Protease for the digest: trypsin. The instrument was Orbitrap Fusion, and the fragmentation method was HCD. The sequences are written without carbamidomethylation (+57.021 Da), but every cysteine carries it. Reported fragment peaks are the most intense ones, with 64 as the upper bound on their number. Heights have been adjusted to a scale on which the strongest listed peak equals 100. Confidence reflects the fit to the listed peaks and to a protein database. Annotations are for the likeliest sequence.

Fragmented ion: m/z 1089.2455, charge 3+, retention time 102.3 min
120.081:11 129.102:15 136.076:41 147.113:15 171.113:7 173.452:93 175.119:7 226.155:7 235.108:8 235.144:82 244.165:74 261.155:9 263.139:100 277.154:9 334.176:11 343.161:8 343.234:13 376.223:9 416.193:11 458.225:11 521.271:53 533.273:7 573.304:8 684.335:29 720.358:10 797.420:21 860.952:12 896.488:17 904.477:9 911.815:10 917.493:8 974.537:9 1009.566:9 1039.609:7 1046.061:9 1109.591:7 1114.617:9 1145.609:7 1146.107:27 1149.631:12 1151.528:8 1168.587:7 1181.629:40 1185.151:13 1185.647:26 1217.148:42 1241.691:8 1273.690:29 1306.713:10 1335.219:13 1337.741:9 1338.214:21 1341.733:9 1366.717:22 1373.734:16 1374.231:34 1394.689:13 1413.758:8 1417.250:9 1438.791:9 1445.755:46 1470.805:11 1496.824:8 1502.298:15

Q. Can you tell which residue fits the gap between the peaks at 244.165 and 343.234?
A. Measured gap 99.069 versus residue mass 99.068: a match to valine (V).

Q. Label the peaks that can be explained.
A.
m/z 129.102: y1-H2O
m/z 136.076: immonium Y
m/z 147.113: y1
m/z 171.113: LG internal
m/z 226.155: y2-H2O
m/z 235.144: a2
m/z 244.165: y2
m/z 263.139: b2
m/z 277.154: YL internal
m/z 334.176: YLG internal
m/z 343.234: y3
m/z 376.223: b3
m/z 416.193: AALC internal
m/z 573.304: b6-H2O
m/z 720.358: b7
m/z 860.952: y15 2+
m/z 904.477: b9
m/z 917.493: y16 2+
m/z 1146.107: y20 2+
m/z 1149.631: y21-CH4SO 2+
m/z 1181.629: y21 2+
m/z 1185.151: y22-CH4SO 2+
m/z 1185.647: y22-CH4SO 2+ 13C
m/z 1217.148: y22 2+
m/z 1241.691: y23-CH4SO 2+
m/z 1273.690: y23 2+
m/z 1338.214: y24 2+
m/z 1341.733: y25-CH4SO 2+
m/z 1373.734: y25 2+
m/z 1374.231: y25 2+ 13C
m/z 1394.689: y12
m/z 1413.758: y27-CH4SO 2+
m/z 1417.250: y26 2+
m/z 1445.755: y27 2+
m/z 1502.298: y28 2+

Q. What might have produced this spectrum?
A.
1. VYLGSAELAALCALLGRLPSVEEYM[+15.9949]SLVPK (confidence 99%)

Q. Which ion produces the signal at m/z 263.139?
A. The signal at m/z 263.139 corresponds to b2, namely the first 2 residues (VY), charge 1+.